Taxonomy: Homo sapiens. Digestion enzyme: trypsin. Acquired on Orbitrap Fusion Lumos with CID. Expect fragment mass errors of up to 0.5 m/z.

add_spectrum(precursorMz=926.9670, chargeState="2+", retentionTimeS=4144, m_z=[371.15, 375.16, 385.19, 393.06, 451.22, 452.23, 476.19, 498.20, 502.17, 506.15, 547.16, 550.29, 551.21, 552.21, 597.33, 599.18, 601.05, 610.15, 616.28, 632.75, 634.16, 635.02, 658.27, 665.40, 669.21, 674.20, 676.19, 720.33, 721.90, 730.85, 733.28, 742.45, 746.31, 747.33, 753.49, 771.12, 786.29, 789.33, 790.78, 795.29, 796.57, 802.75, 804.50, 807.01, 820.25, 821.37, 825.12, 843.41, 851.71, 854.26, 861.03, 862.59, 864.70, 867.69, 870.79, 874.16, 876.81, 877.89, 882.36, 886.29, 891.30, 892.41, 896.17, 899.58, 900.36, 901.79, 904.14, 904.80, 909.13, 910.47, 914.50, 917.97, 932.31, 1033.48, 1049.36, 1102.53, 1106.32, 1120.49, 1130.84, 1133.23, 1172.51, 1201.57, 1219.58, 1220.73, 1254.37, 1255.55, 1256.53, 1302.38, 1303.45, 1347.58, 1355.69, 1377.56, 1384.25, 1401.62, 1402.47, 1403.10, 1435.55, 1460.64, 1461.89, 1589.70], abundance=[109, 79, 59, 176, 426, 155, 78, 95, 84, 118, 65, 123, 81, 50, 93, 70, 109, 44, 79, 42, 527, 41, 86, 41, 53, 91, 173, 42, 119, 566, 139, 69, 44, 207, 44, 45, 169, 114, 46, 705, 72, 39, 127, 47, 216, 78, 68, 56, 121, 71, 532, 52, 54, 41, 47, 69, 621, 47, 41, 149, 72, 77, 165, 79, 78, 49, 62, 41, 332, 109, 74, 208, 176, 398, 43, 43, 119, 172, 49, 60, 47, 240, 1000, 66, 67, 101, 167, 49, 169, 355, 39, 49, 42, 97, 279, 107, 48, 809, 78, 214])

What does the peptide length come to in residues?
It has 15 residues.

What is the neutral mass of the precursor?
Mass (neutral) 1851.919 Da, computed as (m/z − 1.00728) × 2.

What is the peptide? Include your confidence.
[TMTpro]-LEEAGGATSVQIEMN (firm, 99%)

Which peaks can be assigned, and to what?
393.06 -> y3 | 506.15 -> y4 | 547.16 -> b2 | 634.16 -> y5 | 635.02 -> y5 13C | 658.27 -> b3-H2O | 676.19 -> b3 | 733.28 -> y6 | 747.33 -> b4 | 786.29 -> b5-H2O | 804.50 -> b5 | 820.25 -> y7 | 821.37 -> y7 13C | 843.41 -> b6-H2O | 914.50 -> b7-H2O | 917.97 -> p-H2O 2+ | 932.31 -> b7 | 1033.48 -> b8 | 1049.36 -> y10 | 1102.53 -> b9-H2O | 1106.32 -> y11 | 1120.49 -> b9 | 1201.57 -> b10-H2O | 1219.58 -> b10 | 1220.73 -> b10 13C | 1347.58 -> b11 | 1435.55 -> y14 | 1460.64 -> b12 | 1589.70 -> b13

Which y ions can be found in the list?
y3, y4, y5, y6, y7, y10, y11 and y14.

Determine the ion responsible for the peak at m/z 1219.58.
The signal at m/z 1219.58 corresponds to b10, namely the first 10 residues (LEEAGGATSV), charge 1+.